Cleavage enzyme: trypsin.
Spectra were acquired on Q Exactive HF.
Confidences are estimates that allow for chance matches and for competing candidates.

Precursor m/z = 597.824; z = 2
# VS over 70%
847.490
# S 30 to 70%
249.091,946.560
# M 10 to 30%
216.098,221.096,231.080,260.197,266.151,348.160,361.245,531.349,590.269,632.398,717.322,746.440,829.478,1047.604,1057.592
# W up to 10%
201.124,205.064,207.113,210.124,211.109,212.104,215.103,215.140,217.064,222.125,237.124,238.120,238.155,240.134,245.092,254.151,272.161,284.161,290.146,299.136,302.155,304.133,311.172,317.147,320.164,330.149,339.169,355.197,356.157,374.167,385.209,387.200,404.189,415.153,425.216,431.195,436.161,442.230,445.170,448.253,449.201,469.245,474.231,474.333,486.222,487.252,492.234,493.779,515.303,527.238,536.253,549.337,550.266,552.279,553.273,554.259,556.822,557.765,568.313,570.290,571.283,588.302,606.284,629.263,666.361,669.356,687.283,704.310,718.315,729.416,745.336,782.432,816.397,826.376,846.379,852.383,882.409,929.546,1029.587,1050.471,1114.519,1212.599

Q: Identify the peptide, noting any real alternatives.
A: M(ox)TVTNTGLTIK (high, 99%)

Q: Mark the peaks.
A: 847.490: y_8, 249.091: b_2, 946.560: y_9, 632.398: y_6, 746.440: y_7, 361.245: y_3, 348.160: b_3, 221.096: a_2, 531.349: y_5, 260.197: y_2, 216.098: int TN, 1047.604: y_10, 231.080: b_2-H2O, 829.478: y_8-H2O, 515.303: y_10-H2O^2, 330.149: b_3-H2O, 729.416: y_7-NH3, 284.161: b_3-CH4SO, 201.124: int TV, 215.140: int LT, 431.195: b_4-H2O, 272.161: int TGL, 474.333: y_4, 816.397: b_8-H2O, 317.147: int TNT, 374.167: int TNTG, 1029.587: y_10-H2O, 385.209: b_4-CH4SO, 320.164: a_3, 299.136: int TNT-H2O, 254.151: int TGL-H2O

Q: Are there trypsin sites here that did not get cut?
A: Count: 0.